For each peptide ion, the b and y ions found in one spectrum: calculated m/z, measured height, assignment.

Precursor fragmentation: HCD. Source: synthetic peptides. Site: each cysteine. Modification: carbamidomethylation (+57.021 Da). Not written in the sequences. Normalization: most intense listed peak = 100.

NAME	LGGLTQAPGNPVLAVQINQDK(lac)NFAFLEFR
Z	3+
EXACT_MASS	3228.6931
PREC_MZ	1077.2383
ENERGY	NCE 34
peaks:
{171.11, 8} b2
{175.12, 60} y1
{228.13, 46} b3
{322.19, 100} y2
{442.27, 14} b5
{451.23, 53} y3
{465.25, 31} y7²⁺
{564.31, 56} y4
{570.32, 19} b6
{641.36, 22} b7
{711.38, 52} y5
{782.42, 58} y6
{909.48, 89} b10
{929.49, 43} y7
{1043.53, 39} y8
{1105.60, 36} b12
{1243.65, 55} y9
{1358.67, 59} y10
{1486.73, 23} y11
{1600.78, 83} y12
{1713.86, 30} y13
{1841.92, 19} y14

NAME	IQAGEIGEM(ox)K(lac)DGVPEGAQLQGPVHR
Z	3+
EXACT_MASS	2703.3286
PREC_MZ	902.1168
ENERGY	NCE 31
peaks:
{175.12, 47} y1
{242.15, 61} b2
{283.16, 2} y5²⁺
{312.18, 9} y2
{313.19, 18} b3
{347.19, 2} y6²⁺
{499.25, 19} b5
{503.28, 4} y9²⁺
{508.30, 17} y4
{531.79, 2} y10²⁺
{565.32, 53} y5
{596.32, 12} y11²⁺
{612.34, 3} b6
{644.84, 87} y12²⁺
{659.30, 2} b12²⁺
{669.36, 3} b7
{693.38, 36} y6
{694.38, 12} y13²⁺
{780.40, 2} y15²⁺
{806.46, 19} y7
{850.40, 2} b16²⁺
{880.46, 8} y16²⁺
{934.52, 12} y8
{945.43, 6} b9
{953.98, 5} y17²⁺
{1006.49, 3} b19²⁺
{1018.50, 4} y18²⁺
{1047.01, 17} y19²⁺
{1062.58, 30} y10
{1103.55, 17} y20²⁺
{1168.07, 2} y21²⁺
{1191.62, 10} y11
{1196.58, 6} y22²⁺
{1197.09, 7} b23²⁺
{1232.10, 13} y23²⁺
{1260.58, 2} b11
{1288.68, 100} y12
{1317.60, 2} b12
{1416.67, 5} b13
{1444.77, 20} y14
{1513.72, 1} b14
{1559.79, 6} y15
{1759.91, 1} y16
{1906.94, 2} y17

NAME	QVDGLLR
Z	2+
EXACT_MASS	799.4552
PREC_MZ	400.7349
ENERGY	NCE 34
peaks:
{175.12, 100} y1
{288.20, 48} y2
{400.18, 1} b4
{401.29, 2} y3
{458.31, 7} y4
{573.34, 8} y5

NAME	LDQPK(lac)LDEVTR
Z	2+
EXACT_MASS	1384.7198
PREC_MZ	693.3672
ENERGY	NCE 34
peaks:
{175.12, 44} y1
{229.12, 17} b2
{357.18, 18} b3
{375.24, 6} y3
{504.28, 14} y4
{515.28, 32} y8²⁺
{619.30, 20} y5
{732.39, 33} y6
{932.50, 13} y7
{1029.56, 100} y8

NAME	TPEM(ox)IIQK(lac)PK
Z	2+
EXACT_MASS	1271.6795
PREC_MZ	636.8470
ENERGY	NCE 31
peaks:
{147.11, 59} y1
{199.11, 47} b2
{244.17, 96} y2
{328.15, 46} b3
{444.28, 23} y3
{475.19, 41} b4
{515.27, 26} b8²⁺
{586.32, 100} y9²⁺
{588.27, 36} b5
{685.42, 50} y5
{701.35, 10} b6
{798.51, 33} y6
{829.41, 18} b7
{945.54, 36} y7
{1029.53, 3} b8
{1074.59, 27} y8

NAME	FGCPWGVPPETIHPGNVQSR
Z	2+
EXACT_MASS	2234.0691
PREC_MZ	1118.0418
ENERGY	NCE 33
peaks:
{175.12, 6} y1
{365.13, 8} b3
{667.84, 5} y12²⁺
{705.28, 9} b6
{716.37, 40} y13²⁺
{757.40, 38} y7
{804.35, 7} b7
{894.45, 11} y8
{1108.59, 6} y10
{1334.68, 7} y12
{1431.73, 100} y13
{1773.90, 4} y16
{1870.96, 4} y17